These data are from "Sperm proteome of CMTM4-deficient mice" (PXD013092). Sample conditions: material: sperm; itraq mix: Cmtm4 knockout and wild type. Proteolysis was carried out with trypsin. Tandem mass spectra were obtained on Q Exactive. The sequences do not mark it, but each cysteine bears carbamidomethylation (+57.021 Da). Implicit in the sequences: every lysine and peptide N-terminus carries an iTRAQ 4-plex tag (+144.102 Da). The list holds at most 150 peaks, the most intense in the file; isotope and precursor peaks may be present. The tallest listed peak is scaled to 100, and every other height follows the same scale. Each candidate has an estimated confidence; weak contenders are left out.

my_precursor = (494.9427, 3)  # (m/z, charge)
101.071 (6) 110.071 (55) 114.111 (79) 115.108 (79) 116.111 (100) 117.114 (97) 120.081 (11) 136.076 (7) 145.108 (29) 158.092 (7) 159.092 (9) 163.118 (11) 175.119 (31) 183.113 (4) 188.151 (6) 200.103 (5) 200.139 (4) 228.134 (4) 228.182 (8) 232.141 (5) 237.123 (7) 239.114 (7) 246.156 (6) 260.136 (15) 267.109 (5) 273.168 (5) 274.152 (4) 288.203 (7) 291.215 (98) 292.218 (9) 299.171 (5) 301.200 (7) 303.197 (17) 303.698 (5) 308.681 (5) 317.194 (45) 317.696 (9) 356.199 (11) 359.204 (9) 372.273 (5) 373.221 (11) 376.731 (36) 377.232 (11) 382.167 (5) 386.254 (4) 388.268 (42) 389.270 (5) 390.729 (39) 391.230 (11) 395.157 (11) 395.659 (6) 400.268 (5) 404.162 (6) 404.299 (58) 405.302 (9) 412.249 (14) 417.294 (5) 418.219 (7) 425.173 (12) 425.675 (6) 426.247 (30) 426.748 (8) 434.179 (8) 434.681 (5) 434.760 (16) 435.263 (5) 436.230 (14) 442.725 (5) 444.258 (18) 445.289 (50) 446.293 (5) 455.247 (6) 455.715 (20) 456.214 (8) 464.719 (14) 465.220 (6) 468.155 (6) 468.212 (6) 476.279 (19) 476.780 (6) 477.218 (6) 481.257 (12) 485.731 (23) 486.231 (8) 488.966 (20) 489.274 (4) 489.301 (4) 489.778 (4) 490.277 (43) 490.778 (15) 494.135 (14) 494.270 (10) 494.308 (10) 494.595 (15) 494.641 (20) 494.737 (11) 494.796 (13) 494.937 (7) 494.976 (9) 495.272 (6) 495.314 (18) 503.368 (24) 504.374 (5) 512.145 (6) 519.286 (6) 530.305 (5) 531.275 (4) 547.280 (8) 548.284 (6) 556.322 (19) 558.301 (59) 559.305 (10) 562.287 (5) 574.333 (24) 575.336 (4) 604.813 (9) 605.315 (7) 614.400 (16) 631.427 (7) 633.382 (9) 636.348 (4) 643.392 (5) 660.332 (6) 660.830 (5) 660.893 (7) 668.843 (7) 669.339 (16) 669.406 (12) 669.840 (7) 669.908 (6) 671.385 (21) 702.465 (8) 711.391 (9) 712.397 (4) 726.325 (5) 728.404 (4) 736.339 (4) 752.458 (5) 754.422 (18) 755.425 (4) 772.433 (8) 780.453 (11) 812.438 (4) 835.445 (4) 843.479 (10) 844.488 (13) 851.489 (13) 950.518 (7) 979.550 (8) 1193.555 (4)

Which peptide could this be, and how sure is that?
DLANLTHEGPK
Assignment confidence: firm

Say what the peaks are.
y_1 = 291.215, y_2 = 388.268, y_3 = 445.289, y_4 = 574.333, y_5 = 711.391, y_5²⁺ = 356.199, y_6 = 812.438, b_1 = 260.136, b_2 = 373.221, b_3 = 444.258, b_4 = 558.301, b_5 = 671.385, b_6 = 772.433, b_7²⁺ = 455.247, y_4-H2O = 556.322, b_3-H2O = 426.247, b_6-H2O = 754.422, a_1 = 232.141, a_4 = 530.305, a_5 = 643.392, LAN internal = 299.171, Imm-H = 110.071, cleaved tag = 145.108, reporter = 114.111, reporter = 115.108, reporter = 116.111, reporter = 117.114, y_1 M+1 = 292.218, y_2 M+1 = 389.270, y_3 M+1 = 446.293, b_4 M+1 = 559.305, y_4 M+1 = 575.336, y_5 M+1 = 712.397, b_6-H2O M+1 = 755.425